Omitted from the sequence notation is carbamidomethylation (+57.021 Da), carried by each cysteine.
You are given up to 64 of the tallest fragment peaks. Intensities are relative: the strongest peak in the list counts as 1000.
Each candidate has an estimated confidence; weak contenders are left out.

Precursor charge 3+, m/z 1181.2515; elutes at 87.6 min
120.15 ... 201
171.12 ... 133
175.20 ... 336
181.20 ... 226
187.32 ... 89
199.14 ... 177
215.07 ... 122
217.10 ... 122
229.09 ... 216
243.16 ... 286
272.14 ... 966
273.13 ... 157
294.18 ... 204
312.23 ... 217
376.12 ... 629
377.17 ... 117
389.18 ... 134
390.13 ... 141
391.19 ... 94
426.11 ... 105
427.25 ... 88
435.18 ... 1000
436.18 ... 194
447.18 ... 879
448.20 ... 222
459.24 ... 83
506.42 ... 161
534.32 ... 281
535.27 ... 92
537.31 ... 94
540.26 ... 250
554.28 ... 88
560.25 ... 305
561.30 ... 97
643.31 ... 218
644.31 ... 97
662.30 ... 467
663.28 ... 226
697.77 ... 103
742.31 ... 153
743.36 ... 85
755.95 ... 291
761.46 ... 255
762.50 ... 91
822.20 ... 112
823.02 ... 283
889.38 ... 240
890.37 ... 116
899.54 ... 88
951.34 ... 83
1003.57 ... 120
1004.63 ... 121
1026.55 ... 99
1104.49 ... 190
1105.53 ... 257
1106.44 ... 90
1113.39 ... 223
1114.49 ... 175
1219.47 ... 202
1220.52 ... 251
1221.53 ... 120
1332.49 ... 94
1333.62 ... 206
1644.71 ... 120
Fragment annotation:
* 175.20 = y_1
* 272.14 = y_2
* 435.18 = y_3
* 534.32 = y_4
* 662.30 = y_5
* 761.46 = y_6
* 1003.57 = y_8
* 1104.49 = y_9
* 229.09 = b_2
* 376.12 = b_3
* 447.18 = b_4
* 560.25 = b_5
* 1026.55 = b_9
* 1113.39 = b_10
* 755.95 = b_14(2+)
* 643.31 = b_6-H2O
* 742.31 = b_7-H2O
* 889.38 = b_8 or y_7
* 899.54 = b_17(2+) or y_16-H2O(2+)
* 1105.53 = b_21(2+) or y_30(3+)
* 1219.47 = b_23(2+) or y_10
* 120.15 = Imm-F
* 377.17 = b_3 isotope
* 436.18 = y_3 isotope
* 448.20 = b_4 isotope
* 535.27 = y_4 isotope
* 561.30 = b_5 isotope
* 663.28 = y_5 isotope
* 762.50 = y_6 isotope
* 1114.49 = b_10 isotope
ID: (ac)-ADFAITVEHSPSNVTDATPTLLDTNQVQVYPR
Estimated probability: 0.90
Mods: acetylation on the N-terminus | Molecular formula: C155H241N41O54 | Share of listed intensity explained: 65% | Cleavages seen: 15 of 31 | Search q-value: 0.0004 | Measured neutral mass: 3540.733 Da

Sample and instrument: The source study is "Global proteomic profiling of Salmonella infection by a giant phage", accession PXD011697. The material is from Salmonella phage SPN3US. Sample details: material: cells; medium: M9CA medium with glucose. The proteins were cleaved with trypsin. Spectra were acquired on Orbitrap Fusion Lumos. Fragments were measured at unit resolution, so match them within 0.5 m/z.